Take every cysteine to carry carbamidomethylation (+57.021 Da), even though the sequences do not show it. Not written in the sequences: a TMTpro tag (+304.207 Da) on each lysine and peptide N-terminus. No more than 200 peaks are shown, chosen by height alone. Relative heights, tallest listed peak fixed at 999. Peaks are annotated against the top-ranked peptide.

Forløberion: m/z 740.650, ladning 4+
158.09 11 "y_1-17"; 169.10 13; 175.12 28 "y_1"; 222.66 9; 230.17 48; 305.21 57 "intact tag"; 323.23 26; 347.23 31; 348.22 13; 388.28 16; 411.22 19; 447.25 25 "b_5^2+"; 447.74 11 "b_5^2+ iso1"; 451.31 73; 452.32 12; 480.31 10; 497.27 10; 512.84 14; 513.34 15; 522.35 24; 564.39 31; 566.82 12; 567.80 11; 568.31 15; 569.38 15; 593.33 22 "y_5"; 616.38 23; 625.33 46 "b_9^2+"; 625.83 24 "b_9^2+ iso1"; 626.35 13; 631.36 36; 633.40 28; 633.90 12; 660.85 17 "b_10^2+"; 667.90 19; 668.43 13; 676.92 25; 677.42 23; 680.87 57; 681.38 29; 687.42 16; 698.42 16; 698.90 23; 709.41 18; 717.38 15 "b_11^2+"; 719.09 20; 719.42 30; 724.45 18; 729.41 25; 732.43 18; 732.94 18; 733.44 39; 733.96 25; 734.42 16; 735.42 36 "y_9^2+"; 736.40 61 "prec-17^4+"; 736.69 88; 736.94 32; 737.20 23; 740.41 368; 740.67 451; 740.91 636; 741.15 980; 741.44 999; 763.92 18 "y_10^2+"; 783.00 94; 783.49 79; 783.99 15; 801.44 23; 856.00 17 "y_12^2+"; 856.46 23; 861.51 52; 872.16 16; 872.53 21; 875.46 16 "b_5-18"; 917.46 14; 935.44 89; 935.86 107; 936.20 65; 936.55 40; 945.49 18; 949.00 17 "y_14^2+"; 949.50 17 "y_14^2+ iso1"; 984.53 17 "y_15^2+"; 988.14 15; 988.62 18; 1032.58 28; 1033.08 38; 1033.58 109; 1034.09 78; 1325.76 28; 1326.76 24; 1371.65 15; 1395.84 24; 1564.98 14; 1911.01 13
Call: RMATEVAADALGEEWKGYVVR (probable, 90%)
PTMs: only the fixed ones | Theoretical neutral mass: 2958.5883 Da | Explained intensity: 7% | Bonds covered: 9 of 20 | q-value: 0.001

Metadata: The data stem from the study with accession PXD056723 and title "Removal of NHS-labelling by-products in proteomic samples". The study covers Homo sapiens and Bos taurus. The sample: strain: Expi293; material: cell line tryptic peptides; treatment: Tris quench. Protease used: trypsin. Acquired on Orbitrap Ascend with HCD.